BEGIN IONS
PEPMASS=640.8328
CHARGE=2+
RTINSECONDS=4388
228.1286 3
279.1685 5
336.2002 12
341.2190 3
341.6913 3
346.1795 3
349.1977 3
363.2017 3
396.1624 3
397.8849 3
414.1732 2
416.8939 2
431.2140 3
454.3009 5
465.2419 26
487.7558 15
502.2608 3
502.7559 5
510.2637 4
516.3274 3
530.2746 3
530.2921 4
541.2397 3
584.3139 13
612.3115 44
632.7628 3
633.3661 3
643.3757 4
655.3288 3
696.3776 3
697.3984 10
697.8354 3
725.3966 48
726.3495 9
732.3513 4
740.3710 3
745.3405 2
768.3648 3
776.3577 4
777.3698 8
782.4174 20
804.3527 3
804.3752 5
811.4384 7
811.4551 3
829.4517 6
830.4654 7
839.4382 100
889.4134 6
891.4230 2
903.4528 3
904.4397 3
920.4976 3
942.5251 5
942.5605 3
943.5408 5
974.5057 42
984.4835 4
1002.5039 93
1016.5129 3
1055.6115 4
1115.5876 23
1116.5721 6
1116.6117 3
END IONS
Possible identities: {"VVHEFIGGYIF": "confident, 99%"}
Modified residues: none; Monoisotopic mass: 1279.6601 Da; Precursor mass error: -7.1 ppm; Matched intensity: 71%; Backbone bonds with an ion: 8 of 10; Protein match: Fermitin family homolog 2 (FERMT2, Q96AC1); Residues: 645-655; Precursor neutral mass: 1279.651 Da; Termini: one end was not made by the enzyme
Matched peaks:
mz,ion
279.1685,y2
336.2002,b3
363.2017,b6(2+)
396.1624,int. HEF-18
414.1732,int. HEF
465.2419,b4
584.3139,a5
612.3115,b5
697.3984,a6
725.3966,b6
782.4174,b7
811.4384,a8
839.4382,b8
974.5057,a9
984.4835,b9-18
1002.5039,b9
1115.5876,b10

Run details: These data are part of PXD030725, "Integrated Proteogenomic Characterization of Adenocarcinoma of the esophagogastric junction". The material is from Homo sapiens. The sample was digested using trypsin. These spectra were measured on autoflex.